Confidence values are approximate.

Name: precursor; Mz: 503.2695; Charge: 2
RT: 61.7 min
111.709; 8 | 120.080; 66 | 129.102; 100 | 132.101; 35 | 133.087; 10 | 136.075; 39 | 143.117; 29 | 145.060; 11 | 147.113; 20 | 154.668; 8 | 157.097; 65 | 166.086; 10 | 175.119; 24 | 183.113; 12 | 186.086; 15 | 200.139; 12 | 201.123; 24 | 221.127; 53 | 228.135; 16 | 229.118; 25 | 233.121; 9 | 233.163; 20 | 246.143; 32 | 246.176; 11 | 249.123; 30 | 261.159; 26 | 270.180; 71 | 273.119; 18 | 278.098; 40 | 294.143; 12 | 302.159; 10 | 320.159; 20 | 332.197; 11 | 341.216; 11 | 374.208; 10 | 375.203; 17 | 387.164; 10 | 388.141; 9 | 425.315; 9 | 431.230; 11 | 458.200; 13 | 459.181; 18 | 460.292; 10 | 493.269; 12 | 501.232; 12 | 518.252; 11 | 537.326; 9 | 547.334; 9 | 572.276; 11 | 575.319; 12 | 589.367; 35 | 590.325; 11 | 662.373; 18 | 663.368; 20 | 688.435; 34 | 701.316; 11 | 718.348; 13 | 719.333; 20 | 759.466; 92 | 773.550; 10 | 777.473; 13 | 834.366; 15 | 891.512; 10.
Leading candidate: GVLFASGQNL
Estimated confidence: 99%
Calculated monoisotopic mass: 1004.5291 Da | Precursor mass error: -4.6 ppm | Share of listed intensity explained: 40% | Bond coverage: 7 of 9 | Organism: Homo sapiens | Observed mass: 1004.524 Da | Termini: one end was not made by the enzyme
Assignments:
111.709; 8 unassigned | 120.080; 66 Imm-F | 129.102; 100 a2 | 132.101; 35 y1 | 133.087; 10 unassigned | 136.075; 39 unassigned | 143.117; 29 unassigned | 145.060; 11 unassigned | 147.113; 20 unassigned | 154.668; 8 unassigned | 157.097; 65 b2 | 166.086; 10 unassigned | 175.119; 24 unassigned | 183.113; 12 unassigned | 186.086; 15 unassigned | 200.139; 12 unassigned | 201.123; 24 unassigned | 221.127; 53 unassigned | 228.135; 16 y2-18 | 229.118; 25 y2-17 | 233.121; 9 unassigned | 233.163; 20 unassigned | 246.143; 32 y2 | 246.176; 11 unassigned | 249.123; 30 unassigned | 261.159; 26 unassigned | 270.180; 71 b3 | 273.119; 18 int. SGQ | 278.098; 40 unassigned | 294.143; 12 unassigned | 302.159; 10 unassigned | 320.159; 20 unassigned | 332.197; 11 int. LFA | 341.216; 11 unassigned | 374.208; 10 y3 | 375.203; 17 unassigned | 387.164; 10 int. SGQN | 388.141; 9 unassigned | 425.315; 9 unassigned | 431.230; 11 y4 | 458.200; 13 unassigned | 459.181; 18 unassigned | 460.292; 10 unassigned | 493.269; 12 unassigned | 501.232; 12 y5-17 | 518.252; 11 y5 | 537.326; 9 unassigned | 547.334; 9 unassigned | 572.276; 11 y6-17 | 575.319; 12 b6 | 589.367; 35 unassigned | 590.325; 11 unassigned | 662.373; 18 unassigned | 663.368; 20 unassigned | 688.435; 34 unassigned | 701.316; 11 unassigned | 718.348; 13 y7-18 | 719.333; 20 y7-17 | 759.466; 92 unassigned | 773.550; 10 unassigned | 777.473; 13 unassigned | 834.366; 15 unassigned | 891.512; 10 unassigned.

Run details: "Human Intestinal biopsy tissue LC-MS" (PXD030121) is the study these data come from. The sample derives from Homo sapiens. The digesting enzyme was trypsin. Recorded with HCD fragmentation (instrument: Orbitrap Exploris 480).